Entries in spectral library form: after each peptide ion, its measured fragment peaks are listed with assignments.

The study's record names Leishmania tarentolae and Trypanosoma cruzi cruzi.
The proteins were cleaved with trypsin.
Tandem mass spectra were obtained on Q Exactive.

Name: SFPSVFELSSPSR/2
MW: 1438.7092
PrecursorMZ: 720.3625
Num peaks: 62
101.006 2
103.021 3
110.071 2
120.081 10 imm(F)
123.988 5
134.993 9
136.076 4
139.087 2
157.097 8 internal PS-CO
162.091 3
166.965 2
167.019 2
167.081 14 internal PS-H2O
175.119 4 y1
178.053 6
185.092 25 internal PS
203.020 2
205.035 18
207.112 53 a2
210.025 100
211.010 4
212.021 4
213.086 2
219.149 2
235.108 10 b2
237.007 13
238.154 3
256.165 3
266.150 26 internal PSV-H2O
277.119 2 internal FE
284.160 16 internal PSV
332.159 2 b3
342.176 4 y3-NH3
357.031 22
359.206 9 y3
383.170 2
390.200 3 internal FEL
401.178 2 b4-H2O
403.233 4
431.227 3 internal FPSV
446.235 14 y4
482.240 2
486.208 3
500.253 3 b5-H2O
532.278 3
533.267 27 y5
541.860 2
542.261 2
560.272 7 internal PSVFE
603.313 23 y11++
646.351 29 y6
673.353 2 internal PSVFEL
698.325 2
699.861 9
708.299 2
775.393 32 y7
922.462 65 y8
1021.530 20 y9
1108.564 27 y10
1118.541 3
1205.617 38 y11
1426.946 2
Match probability: 99%

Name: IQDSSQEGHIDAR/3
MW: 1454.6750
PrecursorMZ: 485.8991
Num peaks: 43
101.072 14 imm(Q)
105.066 6
110.072 13 imm(H)
127.142 3
129.066 5
129.103 9
131.118 54
131.127 5
136.076 16
147.076 4 internal SS-CO
154.680 4
157.061 4 internal SS-H2O
175.072 8 internal SS
175.119 14 y1
203.066 8 internal DS
208.097 9
216.098 10 internal SQ
220.681 3
224.923 3
225.124 9 b2-NH3
227.066 6
235.145 7
242.150 14 b2
244.094 8 internal QD
246.156 100 y2
254.077 4
272.088 5
314.097 5
330.181 4
361.184 21 y3
365.106 4
383.122 5
390.195 5 y7-H2O++
435.168 4
474.269 13 y4
611.327 8 y5
668.350 29 y6
797.391 19 y7
908.430 5 y8-NH3
925.443 7 y8
969.400 7
1080.420 5
1360.850 5
Match probability: 99%

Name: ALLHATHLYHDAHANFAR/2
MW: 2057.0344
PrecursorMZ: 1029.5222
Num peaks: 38
175.119 26 y1
178.054 22
185.215 18
210.024 100
233.694 19
240.795 16
302.132 20
393.221 21 y3
435.274 35 b4
457.961 30
505.976 52
506.305 42 b5
517.990 24
523.779 30
532.943 32
533.965 23
562.887 25
562.985 21
607.353 48 b6
633.920 20
744.420 30 b7
786.395 66 y7
880.920 34 y15++
881.426 77
887.741 32
1020.539 45 b9
1021.019 54 precursor-NH3++
1038.494 49 y9
1039.475 24
1201.540 81 y10
1202.573 42
1233.966 25
1314.622 42 y11
1451.680 51 y12
1452.693 52 y12 13C
1552.727 45 y13
1553.736 47 y13 13C
1623.796 41
Match probability: 99%

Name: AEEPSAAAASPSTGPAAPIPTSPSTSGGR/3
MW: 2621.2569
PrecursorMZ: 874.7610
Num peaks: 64
183.149 14 internal PI-CO
185.092 3 internal PS
199.107 3 internal PT
201.087 9 b2
210.025 2
211.144 4 internal PI
238.118 3 internal PSA-H2O
240.134 3 internal PAA
256.129 3 internal PSA
268.129 4 internal PST-H2O
286.140 3 internal PST
327.164 8 internal PSAA
330.129 5 b3
380.193 4
398.205 7 internal PSAAA
438.199 3
467.226 2
469.241 5 internal PSAAAA
473.732 32 y10++
509.236 3
511.251 6 internal PSTGPA
527.245 3
546.269 3 y6-H2O
556.271 3
564.276 4 y6
567.242 3 b6-H2O
578.805 2 y12++
580.275 4
582.290 13
585.252 5 b6
598.283 7
638.278 3 b7-H2O
651.310 4
656.287 12 b7
661.325 16 y7
669.321 12
709.321 3 b8-H2O
722.343 3
727.322 9 b8
740.353 6
748.356 13 y8
792.424 4
798.359 9 b9
811.394 4
849.404 8 y9
859.389 2
867.379 5 b10-H2O
869.436 7 y19++
879.454 3
885.398 8 b10
898.426 2
929.440 3 y10-NH3
946.457 100 y10
1059.543 4 y11
1137.554 2
1138.580 3 y12-H2O
1156.595 94 y12
1170.527 3 b13
1209.552 2 b14-H2O
1227.597 10
1395.696 4
1396.719 2
1452.754 2 y16
1466.680 6 b17
Match probability: 99%